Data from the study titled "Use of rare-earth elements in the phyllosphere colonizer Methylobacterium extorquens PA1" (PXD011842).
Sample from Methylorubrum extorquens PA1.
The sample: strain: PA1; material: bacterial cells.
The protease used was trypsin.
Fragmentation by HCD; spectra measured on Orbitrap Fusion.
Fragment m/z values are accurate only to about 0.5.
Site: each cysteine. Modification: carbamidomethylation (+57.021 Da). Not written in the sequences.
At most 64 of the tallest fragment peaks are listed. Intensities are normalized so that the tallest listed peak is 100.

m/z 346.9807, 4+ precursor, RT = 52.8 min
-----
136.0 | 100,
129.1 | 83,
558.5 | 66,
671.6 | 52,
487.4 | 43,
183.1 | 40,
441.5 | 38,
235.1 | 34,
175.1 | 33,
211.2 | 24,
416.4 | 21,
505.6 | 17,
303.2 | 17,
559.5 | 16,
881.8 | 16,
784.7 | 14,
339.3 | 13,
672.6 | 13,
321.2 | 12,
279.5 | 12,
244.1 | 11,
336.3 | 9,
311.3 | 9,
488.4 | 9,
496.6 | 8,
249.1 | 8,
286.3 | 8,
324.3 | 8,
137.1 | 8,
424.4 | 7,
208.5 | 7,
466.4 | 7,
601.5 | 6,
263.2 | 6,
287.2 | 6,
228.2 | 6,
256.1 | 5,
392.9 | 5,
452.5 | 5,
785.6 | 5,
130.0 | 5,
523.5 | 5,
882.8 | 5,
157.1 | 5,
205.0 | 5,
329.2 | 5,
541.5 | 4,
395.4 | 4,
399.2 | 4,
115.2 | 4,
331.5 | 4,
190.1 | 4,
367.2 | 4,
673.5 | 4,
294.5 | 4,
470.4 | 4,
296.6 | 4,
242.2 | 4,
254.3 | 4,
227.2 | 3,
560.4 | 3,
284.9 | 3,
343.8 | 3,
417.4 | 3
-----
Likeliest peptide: IYVKPLLAALKR
Confidence in the match: very high
Molecular formula: C67H117N17O14 | Precursor mass error: -2.1 ppm | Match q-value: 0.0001 | Protein's organism: Methylorubrum extorquens
Fragment ions: y1 at 175.1, y2 at 303.2, y3 at 416.4, y4 at 487.4, y5 at 558.5, y6 at 671.6, y6++ at 336.3, y7 at 784.7, y7++ at 392.9, y8 at 881.8, y8++ at 441.5, y9++ at 505.6, b5 at 601.5, y4-NH3 at 470.4, a2 at 249.1, Imm-Y at 136.0, y3 isotope at 417.4, y4 isotope at 488.4, y5 isotope at 559.5, y6 isotope at 672.6, y7 isotope at 785.6, y8 isotope at 882.8